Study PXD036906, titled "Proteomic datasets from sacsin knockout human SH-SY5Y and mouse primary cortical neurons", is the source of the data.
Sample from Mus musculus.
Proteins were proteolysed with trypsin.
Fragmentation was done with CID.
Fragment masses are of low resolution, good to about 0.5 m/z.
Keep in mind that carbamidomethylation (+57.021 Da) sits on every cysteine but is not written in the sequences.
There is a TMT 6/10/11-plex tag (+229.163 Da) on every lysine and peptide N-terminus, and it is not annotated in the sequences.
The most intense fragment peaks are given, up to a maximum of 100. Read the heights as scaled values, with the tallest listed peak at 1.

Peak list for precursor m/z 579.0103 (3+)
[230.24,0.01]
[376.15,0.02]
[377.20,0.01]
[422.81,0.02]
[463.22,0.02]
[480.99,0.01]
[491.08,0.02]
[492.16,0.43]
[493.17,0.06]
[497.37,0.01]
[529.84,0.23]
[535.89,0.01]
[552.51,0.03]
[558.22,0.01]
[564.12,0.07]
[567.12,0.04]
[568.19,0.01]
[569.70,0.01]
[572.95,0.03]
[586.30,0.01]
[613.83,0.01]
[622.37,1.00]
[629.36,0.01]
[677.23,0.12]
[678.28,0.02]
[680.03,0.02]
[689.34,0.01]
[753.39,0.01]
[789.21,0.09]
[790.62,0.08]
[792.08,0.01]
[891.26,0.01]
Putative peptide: FDPVRVDITSK (prob. 0.99)
Precursor mass error: +0.5 ppm; Matched intensity: 80%; Bonds covered: 4 of 10; Protein match: Endoplasmic reticulum membrane protein complex subunit 7 (Emc7, Q9EP72); Organism: Mus musculus; Neutral mass: 1734.009 Da
Peaks accounted for: 463.22 = y2, 492.16 = b2, 493.17 = b2 M+1, 529.84 = b7 2+, 564.12 = y3, 572.95 = parent-H2O 3+, 622.37 = y9 2+, 677.23 = y4, 678.28 = y4 M+1